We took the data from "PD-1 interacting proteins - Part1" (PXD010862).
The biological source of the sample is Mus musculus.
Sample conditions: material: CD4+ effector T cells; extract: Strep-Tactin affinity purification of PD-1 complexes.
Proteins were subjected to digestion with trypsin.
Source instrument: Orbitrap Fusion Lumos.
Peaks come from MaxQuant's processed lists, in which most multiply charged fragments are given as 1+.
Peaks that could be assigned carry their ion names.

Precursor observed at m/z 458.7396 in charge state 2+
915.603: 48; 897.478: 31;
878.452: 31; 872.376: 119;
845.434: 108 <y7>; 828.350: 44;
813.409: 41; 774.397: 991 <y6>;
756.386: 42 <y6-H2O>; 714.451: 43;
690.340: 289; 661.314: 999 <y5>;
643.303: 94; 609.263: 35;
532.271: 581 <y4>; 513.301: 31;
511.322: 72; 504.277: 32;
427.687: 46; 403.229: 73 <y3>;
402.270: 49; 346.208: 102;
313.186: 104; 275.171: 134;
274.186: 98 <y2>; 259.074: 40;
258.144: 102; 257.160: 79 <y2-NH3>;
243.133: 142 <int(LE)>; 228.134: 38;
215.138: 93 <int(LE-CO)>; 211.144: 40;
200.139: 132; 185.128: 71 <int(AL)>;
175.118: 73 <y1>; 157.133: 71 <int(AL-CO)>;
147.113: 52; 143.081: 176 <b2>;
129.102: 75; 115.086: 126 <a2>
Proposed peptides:
1. AALEEEVR 99%
Modified residues: none | Formula: C38H65N11O15 | Monoisotopic mass: 915.4662 Da | Explained intensity: 67% | Cleavages seen: 7 of 7 | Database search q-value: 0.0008 | Protein's organism: Mus musculus